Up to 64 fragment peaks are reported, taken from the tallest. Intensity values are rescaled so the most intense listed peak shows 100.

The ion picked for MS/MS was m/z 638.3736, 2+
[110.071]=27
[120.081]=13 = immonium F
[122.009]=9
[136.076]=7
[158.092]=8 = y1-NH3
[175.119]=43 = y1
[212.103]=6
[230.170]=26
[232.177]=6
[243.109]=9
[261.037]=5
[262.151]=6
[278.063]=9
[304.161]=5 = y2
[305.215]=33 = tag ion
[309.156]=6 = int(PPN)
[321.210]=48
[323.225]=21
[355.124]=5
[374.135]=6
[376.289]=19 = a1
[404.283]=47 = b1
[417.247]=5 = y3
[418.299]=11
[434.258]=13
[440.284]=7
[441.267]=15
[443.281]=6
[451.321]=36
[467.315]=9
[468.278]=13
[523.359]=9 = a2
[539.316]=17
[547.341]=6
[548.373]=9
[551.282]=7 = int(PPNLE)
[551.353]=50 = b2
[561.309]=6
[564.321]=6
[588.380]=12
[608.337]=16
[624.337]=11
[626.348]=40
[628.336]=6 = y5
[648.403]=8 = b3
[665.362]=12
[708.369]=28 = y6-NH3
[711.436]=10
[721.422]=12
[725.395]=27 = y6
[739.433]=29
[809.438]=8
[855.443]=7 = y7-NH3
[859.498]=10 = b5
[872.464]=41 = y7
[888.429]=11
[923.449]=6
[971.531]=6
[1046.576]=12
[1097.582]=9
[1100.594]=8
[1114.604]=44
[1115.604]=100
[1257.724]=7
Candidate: [TMTpro]-VFPPNLER
Est. probability: 99%
PTMs: a TMTpro tag on the N-terminus; Error: +1.5 ppm; Bonds covered: 6 of 7; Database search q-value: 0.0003; Protein: Dimethylaniline monooxygenase [N-oxide-forming] 4 (Fmo4, Q8VHG0); Protein positions: 354-361; Taxon: Mus musculus; Precursor neutral mass: 1274.733 Da; Order not shown by the fragments: P4-N5

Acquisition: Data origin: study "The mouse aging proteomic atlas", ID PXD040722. In terms of species, the sample is from Mus musculus. Proteins were cut into peptides with trypsin. Measured on Orbitrap Fusion Lumos.